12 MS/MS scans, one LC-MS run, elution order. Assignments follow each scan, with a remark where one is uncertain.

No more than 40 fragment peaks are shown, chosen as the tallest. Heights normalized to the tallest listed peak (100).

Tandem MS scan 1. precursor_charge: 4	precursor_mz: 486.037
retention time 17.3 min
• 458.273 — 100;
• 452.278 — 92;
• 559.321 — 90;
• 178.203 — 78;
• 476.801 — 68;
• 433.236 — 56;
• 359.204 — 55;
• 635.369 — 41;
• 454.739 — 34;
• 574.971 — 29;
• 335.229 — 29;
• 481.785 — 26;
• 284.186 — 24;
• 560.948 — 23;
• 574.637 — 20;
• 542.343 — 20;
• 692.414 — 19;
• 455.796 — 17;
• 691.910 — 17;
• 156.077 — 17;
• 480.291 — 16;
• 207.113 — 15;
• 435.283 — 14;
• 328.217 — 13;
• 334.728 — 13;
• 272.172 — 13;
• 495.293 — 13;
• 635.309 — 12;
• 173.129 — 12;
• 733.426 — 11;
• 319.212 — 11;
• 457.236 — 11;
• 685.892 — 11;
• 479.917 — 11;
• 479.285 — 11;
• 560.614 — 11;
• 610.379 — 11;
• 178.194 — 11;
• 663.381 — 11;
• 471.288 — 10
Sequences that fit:
1) LRSGKLVEKSGNITVSPR (prob. 0.90)
Modified residues: none
Elemental formula: C83H149N27O26
Share of listed intensity explained: 39%
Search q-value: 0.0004
Protein: Photosystem I reaction center subunit III (LOC112274119, A0A2K1IR80)
Location: 229-246
Residues the ladder does not order: L1-K5, V7-N12, P17-R18
Labelled peaks:
ion	m/z
y2	272.172
b6-H2O^2+	319.212
b6^2+	328.217
y3	359.204
y4	458.273
parent-NH3^4+	481.785
b14^3+	495.293
b5	542.343
y5	559.321
b12^2+	635.369
b13^2+	691.910
b13^2+ 13C	692.414
b14-H2O^2+	733.426

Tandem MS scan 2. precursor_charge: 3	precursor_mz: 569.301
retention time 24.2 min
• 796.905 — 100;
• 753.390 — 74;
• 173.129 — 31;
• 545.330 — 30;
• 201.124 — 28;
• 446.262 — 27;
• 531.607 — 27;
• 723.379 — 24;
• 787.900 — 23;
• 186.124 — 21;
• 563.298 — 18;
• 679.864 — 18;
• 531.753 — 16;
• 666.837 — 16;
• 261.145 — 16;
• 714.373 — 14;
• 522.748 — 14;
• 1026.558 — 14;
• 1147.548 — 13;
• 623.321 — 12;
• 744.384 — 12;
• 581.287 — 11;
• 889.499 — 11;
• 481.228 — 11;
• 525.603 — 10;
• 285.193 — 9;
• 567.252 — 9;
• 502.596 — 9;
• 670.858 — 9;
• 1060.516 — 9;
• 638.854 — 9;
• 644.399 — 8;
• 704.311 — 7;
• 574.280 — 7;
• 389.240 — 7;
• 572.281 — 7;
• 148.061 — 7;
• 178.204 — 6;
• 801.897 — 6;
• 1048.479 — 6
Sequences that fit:
1) LSGGDHIHSGTVVGKLE (prob. 0.99)
Modified residues: none
Elemental formula: C73H120N22O25
Share of listed intensity explained: 83%
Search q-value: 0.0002
Protein: Ribulose bisphosphate carboxylase large chain (rbcL, P34915)
Location: 320-336
Residues the ladder does not order: G3-D5, S9-G10
Labelled peaks:
ion	m/z
y1	148.061
a2	173.129
internal GK	186.124
b2	201.124
y2	261.145
internal VGK	285.193
y3	389.240
y4	446.262
b10^2+	481.228
y15^3+	502.596
b11-H2O^2+	522.748
y16^3+	531.607
b11^2+	531.753
y5	545.330
parent-H2O^3+	563.298
b6	567.252
b12-H2O^2+	572.281
b12^2+	581.287
y12^2+	638.854
y6	644.399
b15-H2O^2+	714.373
b15^2+	723.379
y15-H2O^2+	744.384
y15^2+	753.390
y16-H2O^2+	787.900
y16^2+	796.905
y9	889.499
y10	1026.558

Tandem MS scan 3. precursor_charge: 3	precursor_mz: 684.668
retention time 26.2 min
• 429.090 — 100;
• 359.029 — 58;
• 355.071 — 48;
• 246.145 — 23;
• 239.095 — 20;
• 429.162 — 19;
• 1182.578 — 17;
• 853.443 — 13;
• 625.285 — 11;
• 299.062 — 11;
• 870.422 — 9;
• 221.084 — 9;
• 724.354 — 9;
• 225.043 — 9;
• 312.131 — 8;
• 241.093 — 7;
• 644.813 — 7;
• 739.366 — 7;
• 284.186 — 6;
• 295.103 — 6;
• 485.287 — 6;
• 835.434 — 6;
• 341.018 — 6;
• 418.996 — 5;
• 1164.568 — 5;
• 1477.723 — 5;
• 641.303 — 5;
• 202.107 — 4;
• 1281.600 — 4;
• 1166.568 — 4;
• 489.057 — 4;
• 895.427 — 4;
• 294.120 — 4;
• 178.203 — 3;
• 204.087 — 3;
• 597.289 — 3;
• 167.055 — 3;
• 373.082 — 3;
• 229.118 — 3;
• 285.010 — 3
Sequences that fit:
1) GNSAPPTDKQSVPTDDPVVQ (prob. 0.60)
Labelled peaks:
ion	m/z
y2-NH3	229.118
b3-H2O	241.093
y2	246.145
b4-H2O	312.131
b7	625.285
y8	870.422
b18-NH3^2+	895.427
b12-H2O	1164.568
y11-H2O	1166.568
b12	1182.578

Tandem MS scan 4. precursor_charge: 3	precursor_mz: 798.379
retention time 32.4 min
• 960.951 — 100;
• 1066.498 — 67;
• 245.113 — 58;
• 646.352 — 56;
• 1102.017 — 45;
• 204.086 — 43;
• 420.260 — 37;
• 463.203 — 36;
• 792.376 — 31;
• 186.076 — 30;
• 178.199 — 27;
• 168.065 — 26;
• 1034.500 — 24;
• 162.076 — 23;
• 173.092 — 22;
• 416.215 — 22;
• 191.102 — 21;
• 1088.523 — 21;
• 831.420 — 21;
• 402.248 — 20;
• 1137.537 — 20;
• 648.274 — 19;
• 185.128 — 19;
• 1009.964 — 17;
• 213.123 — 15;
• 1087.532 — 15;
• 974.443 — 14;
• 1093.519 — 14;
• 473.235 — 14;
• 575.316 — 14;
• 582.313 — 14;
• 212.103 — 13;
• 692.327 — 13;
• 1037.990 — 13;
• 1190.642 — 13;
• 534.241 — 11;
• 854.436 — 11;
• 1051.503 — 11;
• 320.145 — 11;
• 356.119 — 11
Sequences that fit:
1) LAFEEAETASKRSEEAGNPGGAAT (prob. 0.90)
Modified residues: none
Elemental formula: C99H157N29O40
Share of listed intensity explained: 36%
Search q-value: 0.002
Protein: Uncharacterized protein (LOC112273347, A9T956)
Location: 130-153
Residues the ladder does not order: L1-A2, F3-N18, P19-G20
Labelled peaks:
ion	m/z
y2-H2O	173.092
b2	185.128
y2	191.102
internal PGG	212.103
y6	473.235
parent-H2O^3+	792.376
b18^2+	960.951
b20^2+	1037.990
b21^2+	1066.498
b22^2+	1102.017
b23^2+	1137.537

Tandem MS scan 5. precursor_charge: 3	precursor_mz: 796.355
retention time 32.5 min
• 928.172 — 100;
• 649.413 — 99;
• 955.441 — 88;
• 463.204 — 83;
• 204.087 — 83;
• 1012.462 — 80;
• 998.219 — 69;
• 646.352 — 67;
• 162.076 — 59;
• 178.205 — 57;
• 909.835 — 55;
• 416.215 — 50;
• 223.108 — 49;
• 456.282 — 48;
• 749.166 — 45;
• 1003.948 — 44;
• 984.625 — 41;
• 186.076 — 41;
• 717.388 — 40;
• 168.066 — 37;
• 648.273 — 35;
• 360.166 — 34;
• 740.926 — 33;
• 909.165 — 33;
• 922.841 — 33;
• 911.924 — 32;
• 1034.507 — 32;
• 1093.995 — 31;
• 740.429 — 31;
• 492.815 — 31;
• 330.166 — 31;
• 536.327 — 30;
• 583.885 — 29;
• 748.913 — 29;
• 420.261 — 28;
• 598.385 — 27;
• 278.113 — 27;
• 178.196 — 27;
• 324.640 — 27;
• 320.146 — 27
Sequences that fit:
1) [+42.0106]-ASYNSNQDAAAKQYEDTKHFG (prob. 0.90)
Modified residues: acetylation on the N-terminus
Elemental formula: C102H147N29O38
Share of listed intensity explained: 19%
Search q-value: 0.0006
Protein: Uncharacterized protein (LOC112279459, A0A2K1KTE6)
Location: 2-22
Residues the ladder does not order: A1-S2, N6-K18, F20-G21
Labelled peaks:
ion	m/z
y2	223.108
y3	360.166
y16^2+	911.924
y17^2+	955.441
y18-NH3^2+	1003.948
y18^2+	1012.462
y19^2+	1093.995

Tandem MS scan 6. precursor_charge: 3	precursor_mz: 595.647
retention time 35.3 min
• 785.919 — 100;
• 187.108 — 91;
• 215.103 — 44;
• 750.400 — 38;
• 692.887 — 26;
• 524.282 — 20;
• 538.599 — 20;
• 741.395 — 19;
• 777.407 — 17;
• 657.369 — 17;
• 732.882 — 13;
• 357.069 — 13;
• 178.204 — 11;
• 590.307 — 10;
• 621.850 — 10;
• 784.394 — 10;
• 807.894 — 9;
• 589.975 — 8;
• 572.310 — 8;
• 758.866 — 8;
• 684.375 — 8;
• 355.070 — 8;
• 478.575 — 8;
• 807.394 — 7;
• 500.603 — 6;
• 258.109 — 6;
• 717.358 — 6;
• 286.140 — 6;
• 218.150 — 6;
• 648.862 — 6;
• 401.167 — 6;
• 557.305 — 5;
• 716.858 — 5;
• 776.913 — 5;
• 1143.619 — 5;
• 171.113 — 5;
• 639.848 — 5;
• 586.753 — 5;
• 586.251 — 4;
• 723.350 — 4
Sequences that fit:
1) DVADAAVKNARDNLNKA (prob. 0.90)
Modified residues: none
Elemental formula: C73H125N25O27
Share of listed intensity explained: 78%
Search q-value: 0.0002
Protein: Uncharacterized protein (LOC112272658, A0A2K1IX92)
Location: 151-167
Residues the ladder does not order: K8-N15, K16-A17
Labelled peaks:
ion	m/z
internal VA	171.113
a2	187.108
b2	215.103
y2	218.150
internal ADA	258.109
b3	286.140
b4	401.167
y14^3+	500.603
y15^3+	524.282
y16^3+	557.305
y10^2+	572.310
parent-NH3^3+	589.975
parent-NH3^3+ 13C	590.307
y11^2+	621.850
y12^2+	657.369
y13-NH3^2+	684.375
y13^2+	692.887
y14-H2O^2+	741.395
y14^2+	750.400
y15-H2O^2+	776.913
y15-NH3^2+	777.407
b15^2+	784.394
y15^2+	785.919
y10	1143.619

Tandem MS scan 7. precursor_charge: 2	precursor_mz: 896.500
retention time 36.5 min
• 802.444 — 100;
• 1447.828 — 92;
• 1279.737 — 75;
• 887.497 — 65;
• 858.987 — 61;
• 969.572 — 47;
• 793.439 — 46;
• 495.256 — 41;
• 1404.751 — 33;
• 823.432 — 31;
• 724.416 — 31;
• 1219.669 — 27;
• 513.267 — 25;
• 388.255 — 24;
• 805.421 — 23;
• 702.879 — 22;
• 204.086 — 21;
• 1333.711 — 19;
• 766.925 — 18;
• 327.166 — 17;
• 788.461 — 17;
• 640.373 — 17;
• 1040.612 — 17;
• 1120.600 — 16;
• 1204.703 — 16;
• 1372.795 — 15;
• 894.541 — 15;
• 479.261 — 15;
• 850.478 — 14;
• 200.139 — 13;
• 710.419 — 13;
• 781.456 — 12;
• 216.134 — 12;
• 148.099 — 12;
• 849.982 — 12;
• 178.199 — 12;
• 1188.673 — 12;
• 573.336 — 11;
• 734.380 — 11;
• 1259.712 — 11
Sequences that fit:
1) ESKPAPAAAPSIVNAKALG (prob. 0.99)
Modified residues: none
Elemental formula: C79H134N22O25
Share of listed intensity explained: 87%
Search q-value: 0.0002
Protein: glycerate dehydrogenase (LOC112272755, A9U188)
Location: 362-380
Residues the ladder does not order: E1-S2, P4-A5, P6-A8, P10-I12
Labelled peaks:
ion	m/z
internal AK	200.139
internal SK	216.134
b3-H2O	327.166
y4	388.255
internal PAPAAA	479.261
b5-H2O	495.256
b5	513.267
y6	573.336
y14^2+	640.373
b15^2+	702.879
y16^2+	724.416
b8-H2O	734.380
b16^2+	766.925
y17^2+	788.461
b17-H2O^2+	793.439
b17^2+	802.444
b9-H2O	805.421
b9	823.432
b18-H2O^2+	849.982
b18-NH3^2+	850.478
b18^2+	858.987
parent-H2O^2+	887.497
y10	969.572
y11	1040.612
b12	1120.600
b13	1219.669
y14	1279.737
b14	1333.711
b15	1404.751
y16	1447.828

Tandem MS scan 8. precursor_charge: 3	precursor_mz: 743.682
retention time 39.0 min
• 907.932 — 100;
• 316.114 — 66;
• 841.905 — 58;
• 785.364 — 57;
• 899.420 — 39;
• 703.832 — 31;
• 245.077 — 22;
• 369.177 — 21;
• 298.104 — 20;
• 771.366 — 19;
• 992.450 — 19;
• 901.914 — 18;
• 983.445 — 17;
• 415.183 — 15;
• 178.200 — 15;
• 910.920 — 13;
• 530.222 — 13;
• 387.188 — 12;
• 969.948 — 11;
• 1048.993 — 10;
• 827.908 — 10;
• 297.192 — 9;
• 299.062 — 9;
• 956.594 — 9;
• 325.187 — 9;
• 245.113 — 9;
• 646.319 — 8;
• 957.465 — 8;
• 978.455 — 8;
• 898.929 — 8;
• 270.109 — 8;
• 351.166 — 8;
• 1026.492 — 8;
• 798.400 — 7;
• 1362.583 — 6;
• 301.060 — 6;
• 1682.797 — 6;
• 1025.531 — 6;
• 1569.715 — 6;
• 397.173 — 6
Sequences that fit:
1) EDAVPAGVKTEDINHEDYLN (prob. 0.90)
Modified residues: none
Elemental formula: C95H145N25O37
Share of listed intensity explained: 53%
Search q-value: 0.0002
Protein: Plastocyanin, chloroplastic (PETE, Q9SXW9)
Location: 114-133
Residues the ladder does not order: E1-D2, P5-K9, T10-D17
Labelled peaks:
ion	m/z
b2	245.077
b3-H2O	298.104
b3	316.114
internal VPAG	325.187
a4	387.188
b4-H2O	397.173
b4	415.183
y16-H2O^2+	898.929
y16-NH3^2+	899.420
b17-H2O^2+	901.914
y16^2+	907.932
b17^2+	910.920
y17^2+	957.465
b18-H2O^2+	983.445
b18^2+	992.450
b19^2+	1048.993
y11	1362.583

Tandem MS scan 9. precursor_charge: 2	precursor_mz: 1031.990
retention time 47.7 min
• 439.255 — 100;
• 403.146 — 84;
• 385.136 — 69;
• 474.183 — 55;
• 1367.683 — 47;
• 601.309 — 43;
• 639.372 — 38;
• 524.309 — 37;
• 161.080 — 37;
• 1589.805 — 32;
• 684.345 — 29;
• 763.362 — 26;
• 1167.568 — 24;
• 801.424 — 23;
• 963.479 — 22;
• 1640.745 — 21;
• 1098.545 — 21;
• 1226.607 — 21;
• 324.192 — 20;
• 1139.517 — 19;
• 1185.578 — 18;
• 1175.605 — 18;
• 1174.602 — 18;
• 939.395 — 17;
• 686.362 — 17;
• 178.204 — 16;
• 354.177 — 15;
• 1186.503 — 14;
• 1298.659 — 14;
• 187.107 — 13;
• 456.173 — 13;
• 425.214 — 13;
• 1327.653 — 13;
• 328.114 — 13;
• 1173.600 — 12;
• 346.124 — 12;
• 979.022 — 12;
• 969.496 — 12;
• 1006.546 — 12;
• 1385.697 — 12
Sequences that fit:
1) [+42.0106]-SDTGAPGGAAASKITDESISVS (prob. 0.60)
Labelled peaks:
ion	m/z
y2-H2O	187.107
b3-H2O	328.114
b3	346.124
internal PGGAA	354.177
b4-H2O	385.136
b4	403.146
internal PGGAAA	425.214
b5-H2O	456.173
b5	474.183
b14	1226.607
b15	1327.653
y17	1589.805
b18-H2O	1640.745

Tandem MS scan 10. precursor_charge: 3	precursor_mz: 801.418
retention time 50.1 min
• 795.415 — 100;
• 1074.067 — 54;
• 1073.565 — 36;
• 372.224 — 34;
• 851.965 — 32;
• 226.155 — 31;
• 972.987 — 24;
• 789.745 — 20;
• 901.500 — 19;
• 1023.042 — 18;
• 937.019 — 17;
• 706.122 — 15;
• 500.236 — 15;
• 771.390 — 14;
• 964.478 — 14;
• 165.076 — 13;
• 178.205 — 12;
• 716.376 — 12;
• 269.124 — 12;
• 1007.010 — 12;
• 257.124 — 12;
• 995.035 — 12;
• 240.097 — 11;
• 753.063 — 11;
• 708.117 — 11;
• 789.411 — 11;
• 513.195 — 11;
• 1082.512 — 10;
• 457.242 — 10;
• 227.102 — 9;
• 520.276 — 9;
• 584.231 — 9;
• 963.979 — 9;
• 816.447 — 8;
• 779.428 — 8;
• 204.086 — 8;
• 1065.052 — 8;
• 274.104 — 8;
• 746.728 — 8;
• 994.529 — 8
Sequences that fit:
1) QQTGDAVANVFNRAKETVTPKQ (prob. 0.90)
Modified residues: none
Elemental formula: C102H168N32O35
Share of listed intensity explained: 63%
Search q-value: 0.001
Protein: Uncharacterized protein (LOC112280824, A9TMN8)
Location: 176-197
Residues the ladder does not order: N9-T19, P20-Q22
Labelled peaks:
ion	m/z
internal PK	226.155
b2-NH3	240.097
b2	257.124
internal TGD	274.104
y3	372.224
b5-NH3	513.195
b6-NH3	584.231
parent-H2O^3+	795.415
y14^2+	816.447
y15^2+	851.965
y16^2+	901.500
y17^2+	937.019
y18^2+	994.529
y18^2+ 13C	995.035
b19-H2O^2+	1007.010
y19^2+	1023.042
y20-NH3^2+	1065.052
y20^2+	1073.565
y20^2+ 13C	1074.067

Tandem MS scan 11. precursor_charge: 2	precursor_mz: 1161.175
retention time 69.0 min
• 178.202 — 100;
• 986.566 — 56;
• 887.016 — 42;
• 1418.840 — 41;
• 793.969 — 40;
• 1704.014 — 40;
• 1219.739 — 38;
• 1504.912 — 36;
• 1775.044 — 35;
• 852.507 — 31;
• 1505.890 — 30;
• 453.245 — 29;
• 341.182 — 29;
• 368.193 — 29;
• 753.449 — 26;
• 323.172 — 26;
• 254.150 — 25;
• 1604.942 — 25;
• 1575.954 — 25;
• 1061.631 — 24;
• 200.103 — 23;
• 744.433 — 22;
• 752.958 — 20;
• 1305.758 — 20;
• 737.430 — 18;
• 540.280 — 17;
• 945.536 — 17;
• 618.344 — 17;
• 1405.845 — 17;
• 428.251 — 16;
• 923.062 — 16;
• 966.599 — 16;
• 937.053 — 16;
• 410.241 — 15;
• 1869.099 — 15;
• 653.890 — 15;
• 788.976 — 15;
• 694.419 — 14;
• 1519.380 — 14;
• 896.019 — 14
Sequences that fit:
1) AQPGVSPSLKNLLLSVVAGGTVLT (prob. 0.90)
Modified residues: none
Elemental formula: C104H181N27O32
Share of listed intensity explained: 51%
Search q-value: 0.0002
Protein: Ultraviolet-B-repressible protein (PHYPA_007818, A0A2K1KK46)
Location: 81-104
Residues the ladder does not order: A1-Q2, P3-V5, P7-L13, G19-T24
Labelled peaks:
ion	m/z
b2	200.103
internal PGV	254.150
internal PGVS	341.182
b5	453.245
b6	540.280
y7	618.344
b15-H2O^2+	744.433
b15^2+	753.449
b16-H2O^2+	793.969
b17^2+	852.507
b21-H2O^2+	986.566
y22^2+	1061.631
b13	1305.758
b14	1418.840
b15	1505.890
b16	1604.942
b17	1704.014
b18	1775.044
y19	1869.099

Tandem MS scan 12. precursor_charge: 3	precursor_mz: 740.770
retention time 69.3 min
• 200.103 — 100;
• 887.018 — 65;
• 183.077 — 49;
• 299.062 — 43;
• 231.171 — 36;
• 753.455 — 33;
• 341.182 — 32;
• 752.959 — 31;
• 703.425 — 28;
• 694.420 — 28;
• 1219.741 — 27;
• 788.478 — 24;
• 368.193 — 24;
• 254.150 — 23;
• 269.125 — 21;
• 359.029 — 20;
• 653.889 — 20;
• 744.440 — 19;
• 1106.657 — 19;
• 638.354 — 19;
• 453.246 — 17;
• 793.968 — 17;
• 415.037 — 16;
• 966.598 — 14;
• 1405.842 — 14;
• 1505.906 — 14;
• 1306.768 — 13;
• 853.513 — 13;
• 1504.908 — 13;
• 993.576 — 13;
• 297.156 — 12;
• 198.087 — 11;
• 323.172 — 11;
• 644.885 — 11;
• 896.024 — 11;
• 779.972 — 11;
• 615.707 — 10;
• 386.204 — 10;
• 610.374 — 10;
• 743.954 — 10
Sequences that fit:
1) AQPGVSPSLKNLLLSVVAGGTVL (prob. 0.60)
Labelled peaks:
ion	m/z
b2-NH3	183.077
b2	200.103
y2	231.171
internal PGV	254.150
b3	297.156
internal PGVS	341.182
b5	453.246
b15-H2O^2+	744.440
b16-H2O^2+	793.968

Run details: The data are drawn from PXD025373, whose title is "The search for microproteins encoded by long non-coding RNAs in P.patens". Source organism: Physcomitrium patens. Sample conditions: material: gametophore; extract: endogenous peptides. No protease was added before measurement. MS/MS on Q Exactive HF, fragmentation by HCD.